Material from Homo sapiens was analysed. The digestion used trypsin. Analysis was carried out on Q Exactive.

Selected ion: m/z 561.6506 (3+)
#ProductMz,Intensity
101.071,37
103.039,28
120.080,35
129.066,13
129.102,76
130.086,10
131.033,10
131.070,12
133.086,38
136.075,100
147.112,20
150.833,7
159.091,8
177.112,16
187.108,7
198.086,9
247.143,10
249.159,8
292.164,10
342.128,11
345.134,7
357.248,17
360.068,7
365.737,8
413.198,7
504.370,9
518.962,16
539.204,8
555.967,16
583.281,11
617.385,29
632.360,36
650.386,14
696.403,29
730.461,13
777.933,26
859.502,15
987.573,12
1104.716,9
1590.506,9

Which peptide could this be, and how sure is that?
#1 GAYKYIQELWRKK - secure, 99%

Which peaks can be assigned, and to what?
147.11 y1; 617.39 y4; 730.46 y5; 365.74 y5++; 859.50 y6; 987.57 y7; 632.36 y9++; 696.40 y10++; 777.93 y11++; 518.96 y11+++; 129.07 b2; 583.28 b5; 129.10 y1-H2O; 130.09 y1-NH3; 101.07 a2; 555.97 p-NH3+++; 292.16 int. YK; 136.08 Y immonium; 159.09 W immonium